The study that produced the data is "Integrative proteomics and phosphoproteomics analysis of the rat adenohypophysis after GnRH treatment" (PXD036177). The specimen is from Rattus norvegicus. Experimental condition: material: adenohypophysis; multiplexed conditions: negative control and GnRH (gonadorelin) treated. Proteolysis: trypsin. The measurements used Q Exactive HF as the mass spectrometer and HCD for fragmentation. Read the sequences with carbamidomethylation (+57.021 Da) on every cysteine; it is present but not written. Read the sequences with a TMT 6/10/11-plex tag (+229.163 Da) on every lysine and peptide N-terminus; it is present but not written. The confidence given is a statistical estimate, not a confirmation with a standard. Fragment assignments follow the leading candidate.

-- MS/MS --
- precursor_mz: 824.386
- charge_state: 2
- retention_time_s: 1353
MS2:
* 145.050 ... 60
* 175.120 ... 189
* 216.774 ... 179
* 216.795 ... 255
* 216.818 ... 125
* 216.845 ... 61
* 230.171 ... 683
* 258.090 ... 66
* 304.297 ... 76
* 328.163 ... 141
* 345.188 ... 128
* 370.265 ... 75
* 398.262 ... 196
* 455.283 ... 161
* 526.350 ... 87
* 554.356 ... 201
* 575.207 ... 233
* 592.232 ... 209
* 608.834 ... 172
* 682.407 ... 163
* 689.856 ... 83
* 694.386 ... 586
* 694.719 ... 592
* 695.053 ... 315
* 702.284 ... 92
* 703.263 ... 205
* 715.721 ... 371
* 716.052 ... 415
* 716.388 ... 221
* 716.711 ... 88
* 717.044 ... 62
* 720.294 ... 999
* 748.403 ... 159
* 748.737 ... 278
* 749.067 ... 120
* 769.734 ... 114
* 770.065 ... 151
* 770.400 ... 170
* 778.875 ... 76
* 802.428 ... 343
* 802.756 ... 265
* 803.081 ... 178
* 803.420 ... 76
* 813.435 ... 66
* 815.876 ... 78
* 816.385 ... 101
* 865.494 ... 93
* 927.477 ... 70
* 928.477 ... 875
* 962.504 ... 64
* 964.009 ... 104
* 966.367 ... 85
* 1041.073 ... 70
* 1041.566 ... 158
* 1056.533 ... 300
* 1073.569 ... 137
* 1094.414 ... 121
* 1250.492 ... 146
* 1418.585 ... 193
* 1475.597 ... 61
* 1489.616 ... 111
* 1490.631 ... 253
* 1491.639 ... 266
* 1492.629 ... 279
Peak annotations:
y1	175.120
whole tag	230.171
a2	370.265
b2	398.262
b3	455.283
b4	554.356
y4-NH3	575.207
y4	592.232
b5	682.407
y5-NH3	703.263
y5	720.294
b6	813.435
parent-NH3^2	815.876
parent-NH3^2+i	816.385
b7	928.477
y7	966.367
b8	1056.533
y8	1094.414
y10	1250.492
Top candidate: PAGVQMDQPCCR
Assignment confidence: 0.99
Competing matches: none in contention
Chemical formula: C63[13C]4H111N20[15N]O21S3; Explained intensity: 39%; Bond coverage: 8 of 11; Source protein: Endophilin-A1 (Sh3gl2, O35179); Residues: 285-296; Organism: Rattus norvegicus; Residues whose order the peaks leave open: P1-A2, P9-C11